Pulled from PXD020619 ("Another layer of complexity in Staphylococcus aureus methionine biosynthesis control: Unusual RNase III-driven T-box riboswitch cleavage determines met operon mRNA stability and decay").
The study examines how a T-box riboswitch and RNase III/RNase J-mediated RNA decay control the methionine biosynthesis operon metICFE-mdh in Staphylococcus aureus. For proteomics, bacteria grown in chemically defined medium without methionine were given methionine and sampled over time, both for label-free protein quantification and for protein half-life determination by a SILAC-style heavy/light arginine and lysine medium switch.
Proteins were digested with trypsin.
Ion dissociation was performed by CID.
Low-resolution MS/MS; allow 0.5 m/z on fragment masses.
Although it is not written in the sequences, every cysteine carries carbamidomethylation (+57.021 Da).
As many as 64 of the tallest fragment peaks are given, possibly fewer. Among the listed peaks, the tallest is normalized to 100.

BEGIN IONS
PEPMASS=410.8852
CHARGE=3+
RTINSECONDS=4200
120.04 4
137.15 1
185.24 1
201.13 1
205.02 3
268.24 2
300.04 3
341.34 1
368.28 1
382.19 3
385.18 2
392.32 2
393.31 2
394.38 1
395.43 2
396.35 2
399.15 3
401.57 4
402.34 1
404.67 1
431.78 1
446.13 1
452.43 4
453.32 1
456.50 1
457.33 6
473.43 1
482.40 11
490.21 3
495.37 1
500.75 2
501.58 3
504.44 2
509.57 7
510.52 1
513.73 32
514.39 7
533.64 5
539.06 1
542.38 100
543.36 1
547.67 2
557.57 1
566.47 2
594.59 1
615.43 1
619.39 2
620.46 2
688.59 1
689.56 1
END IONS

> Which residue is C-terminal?
K = lysine.

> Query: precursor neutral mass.
A neutral mass of 1229.634 Da follows from (m/z − 1.00728) × 3.

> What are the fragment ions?
504.44 -> y3 +YWK[Label:13C(6)15N(2)], 457.33 -> y6^2 +R[Label:13C(6)15N(4)]DQ, 513.73 -> y7^2 +I, 542.38 -> y8^2 +G, 205.02 -> b2 +FG

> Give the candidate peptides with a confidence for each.
#1 FGIR[Label:13C(6)15N(4)]DQYWK[Label:13C(6)15N(2)]	99%

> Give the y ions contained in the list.
y3, y6, y7 and y8.

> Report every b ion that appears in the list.
b2.